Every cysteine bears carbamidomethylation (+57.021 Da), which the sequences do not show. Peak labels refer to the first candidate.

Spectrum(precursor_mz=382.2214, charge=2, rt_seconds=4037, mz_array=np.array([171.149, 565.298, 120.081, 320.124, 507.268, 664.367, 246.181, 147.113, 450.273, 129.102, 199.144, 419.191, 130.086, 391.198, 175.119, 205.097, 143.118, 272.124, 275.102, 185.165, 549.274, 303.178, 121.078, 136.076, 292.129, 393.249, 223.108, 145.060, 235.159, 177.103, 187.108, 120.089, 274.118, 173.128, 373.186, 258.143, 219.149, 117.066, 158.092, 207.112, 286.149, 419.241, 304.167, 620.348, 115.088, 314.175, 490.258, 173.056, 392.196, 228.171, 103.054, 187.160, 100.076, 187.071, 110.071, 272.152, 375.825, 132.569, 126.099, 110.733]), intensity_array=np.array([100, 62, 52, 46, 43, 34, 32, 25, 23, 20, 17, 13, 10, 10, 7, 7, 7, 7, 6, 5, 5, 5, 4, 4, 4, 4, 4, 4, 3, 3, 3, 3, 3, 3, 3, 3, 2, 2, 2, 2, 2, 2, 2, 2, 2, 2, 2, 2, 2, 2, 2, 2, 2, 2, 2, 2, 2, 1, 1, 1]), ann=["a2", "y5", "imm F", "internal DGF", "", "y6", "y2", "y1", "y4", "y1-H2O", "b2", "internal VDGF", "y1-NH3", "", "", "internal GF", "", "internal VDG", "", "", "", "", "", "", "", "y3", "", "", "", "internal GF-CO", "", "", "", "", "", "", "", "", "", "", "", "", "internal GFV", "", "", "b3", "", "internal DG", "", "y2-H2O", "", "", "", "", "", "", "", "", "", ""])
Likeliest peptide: VVDGFVK (secure)
Molecular formula: C36H58N8O10
Mass error: +0.9 ppm
Matched intensity: 74%
Bonds covered: 6 of 6
Order not shown by the fragments: none
Probable co-eluting peptide: SGIGFAGR, charge 2, m/z 382.71; its peaks: b2 at 145.060, y1 at 175.119, b3 at 258.143, y3 at 303.178, y5 at 507.268, y6 at 620.348

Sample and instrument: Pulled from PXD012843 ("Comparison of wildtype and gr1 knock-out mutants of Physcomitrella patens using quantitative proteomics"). Sampled organism(s): Physcomitrium patens. Sample details: material: protonema; treatment: high light; time: 1 h; mixed genotypes: wild type background (plastid roGFP2 sensor line) and gr1 knockout. Cleavage enzyme: trypsin. Precursors were fragmented using HCD; instrument: Q Exactive.